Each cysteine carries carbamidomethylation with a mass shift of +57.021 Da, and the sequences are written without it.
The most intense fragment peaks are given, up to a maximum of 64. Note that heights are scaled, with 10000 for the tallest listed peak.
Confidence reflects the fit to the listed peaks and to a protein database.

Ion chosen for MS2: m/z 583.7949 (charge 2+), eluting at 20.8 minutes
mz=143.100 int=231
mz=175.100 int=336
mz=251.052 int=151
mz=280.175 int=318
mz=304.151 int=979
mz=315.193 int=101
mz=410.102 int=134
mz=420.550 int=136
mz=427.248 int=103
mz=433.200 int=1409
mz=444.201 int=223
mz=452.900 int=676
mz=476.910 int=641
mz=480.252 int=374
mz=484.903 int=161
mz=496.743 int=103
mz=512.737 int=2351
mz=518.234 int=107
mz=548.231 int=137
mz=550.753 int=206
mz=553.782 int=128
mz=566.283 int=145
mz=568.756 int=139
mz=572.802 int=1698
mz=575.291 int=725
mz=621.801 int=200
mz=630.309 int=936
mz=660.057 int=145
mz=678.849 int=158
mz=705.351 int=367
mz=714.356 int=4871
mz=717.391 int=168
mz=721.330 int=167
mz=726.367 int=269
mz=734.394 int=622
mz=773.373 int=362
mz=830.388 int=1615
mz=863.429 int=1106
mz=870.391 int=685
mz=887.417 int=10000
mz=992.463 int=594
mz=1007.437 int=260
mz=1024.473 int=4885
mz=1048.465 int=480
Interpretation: K[Methyl]HGGPKDEER (strong)
Calculated mass: 1165.5840 Da; Precursor error: -7.5 ppm; Intensity explained: 64%; Cleavages seen: 8 of 9; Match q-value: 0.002; Source protein: Superoxide dismutase [Cu-Zn] (SOD1, P00441); Residues: 71-80; Neutral mass: 1165.575 Da
Ions assigned: y8 at 887.42, y9 at 1024.47, y9++ at 512.74, y7 at 830.39, y3 at 433.20, b8 at 863.43, parent-NH3++ at 575.29, y8-NH3 at 870.39, b7 at 734.39, b9 at 992.46, y6 at 773.37, b2 at 280.18, y9-NH3 at 1007.44, y4 at 548.23, b9++ at 496.74

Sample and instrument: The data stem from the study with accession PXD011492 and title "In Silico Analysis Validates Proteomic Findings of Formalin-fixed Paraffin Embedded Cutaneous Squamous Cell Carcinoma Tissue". Source species: Homo sapiens. Sample conditions: material: skin tissue, formalin-fixed paraffin-embedded, laser-capture microdissected; clinical group: cutaneous squamous cell carcinoma tumor. Peptides were produced with trypsin as the protease. The experiment used LTQ Orbitrap as its mass spectrometer.